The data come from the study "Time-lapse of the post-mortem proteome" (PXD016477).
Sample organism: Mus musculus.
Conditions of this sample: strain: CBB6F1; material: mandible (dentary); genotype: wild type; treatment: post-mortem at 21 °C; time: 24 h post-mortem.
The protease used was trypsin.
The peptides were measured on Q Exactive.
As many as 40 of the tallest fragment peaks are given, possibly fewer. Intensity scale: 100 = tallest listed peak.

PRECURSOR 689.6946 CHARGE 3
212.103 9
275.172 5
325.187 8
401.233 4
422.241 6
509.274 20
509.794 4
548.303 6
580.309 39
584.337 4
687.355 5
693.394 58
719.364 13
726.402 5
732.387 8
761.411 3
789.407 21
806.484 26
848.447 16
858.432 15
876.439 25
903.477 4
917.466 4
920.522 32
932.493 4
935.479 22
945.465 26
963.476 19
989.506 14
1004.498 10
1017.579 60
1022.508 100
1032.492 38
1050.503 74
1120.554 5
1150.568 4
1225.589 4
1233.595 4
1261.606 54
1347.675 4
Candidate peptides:
#1 MLRFPSGSSSPNILASFAGK [very high, 99%]
Elemental formula: C92H147N25O27S
Mass error: +0.0 ppm
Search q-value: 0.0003
Peak annotations: 212.103 int(PN); 275.172 y3; 325.187 int(PNI); 401.233 b3; 422.241 y4; 509.274 y5; 548.303 b4; 580.309 y6; 693.394 y7; 732.387 b6; 761.411 a7; 789.407 b7; 806.484 y8; 848.447 a8; 858.432 b8-H2O; 876.439 b8; 920.522 y9; 935.479 a9; 945.465 b9-H2O; 963.476 b9; 1017.579 y10; 1022.508 a10; 1032.492 b10-H2O; 1050.503 b10; 1261.606 b12